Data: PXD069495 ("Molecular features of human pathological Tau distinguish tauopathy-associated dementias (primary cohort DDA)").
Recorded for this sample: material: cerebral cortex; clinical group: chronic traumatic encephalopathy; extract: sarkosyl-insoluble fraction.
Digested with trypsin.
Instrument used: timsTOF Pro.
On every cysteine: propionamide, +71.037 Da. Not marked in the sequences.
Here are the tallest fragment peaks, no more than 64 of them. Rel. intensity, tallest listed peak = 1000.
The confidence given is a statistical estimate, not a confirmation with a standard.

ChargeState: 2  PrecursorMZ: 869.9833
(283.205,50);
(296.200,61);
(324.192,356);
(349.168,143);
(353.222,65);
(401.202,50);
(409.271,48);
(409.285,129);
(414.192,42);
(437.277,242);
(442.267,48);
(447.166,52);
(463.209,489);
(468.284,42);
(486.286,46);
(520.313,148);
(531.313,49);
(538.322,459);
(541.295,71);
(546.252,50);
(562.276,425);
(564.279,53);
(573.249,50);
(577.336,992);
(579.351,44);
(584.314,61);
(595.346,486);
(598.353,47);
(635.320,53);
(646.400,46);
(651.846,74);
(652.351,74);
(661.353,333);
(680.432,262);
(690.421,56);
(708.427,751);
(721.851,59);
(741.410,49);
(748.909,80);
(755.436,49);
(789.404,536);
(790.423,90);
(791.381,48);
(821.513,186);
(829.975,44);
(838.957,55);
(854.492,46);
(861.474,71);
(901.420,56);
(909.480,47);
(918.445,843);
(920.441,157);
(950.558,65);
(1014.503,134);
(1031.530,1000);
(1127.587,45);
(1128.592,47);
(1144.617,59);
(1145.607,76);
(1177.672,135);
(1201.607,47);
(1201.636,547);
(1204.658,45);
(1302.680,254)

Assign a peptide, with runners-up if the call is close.
[Gln->pyro-Glu]-QIVLTGILEQVVNCR
How sure: 99%

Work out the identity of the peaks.
296.200	a3
324.192	b3
349.168	y2
437.277	b4
463.209	y3
520.313	b5-H2O
538.322	b5
562.276	y4
577.336	b6-H2O
595.346	b6
651.846	y11++
652.351	y11++ isotope
661.353	y5
680.432	a7
690.421	b7-H2O
708.427	b7
748.909	y13-H2O++
789.404	y6
821.513	b8
861.474	precursor-NH3++
901.420	y7-NH3
918.445	y7
950.558	b9
1014.503	y8-NH3
1031.530	y8
1127.587	y9-NH3
1128.592	y9-NH3 isotope
1144.617	y9
1177.672	b11
1201.636	y10
1302.680	y11

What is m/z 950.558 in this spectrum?
It is b9 at m/z 950.558: the first 9 residues (QIVLTGILE), charge 1+.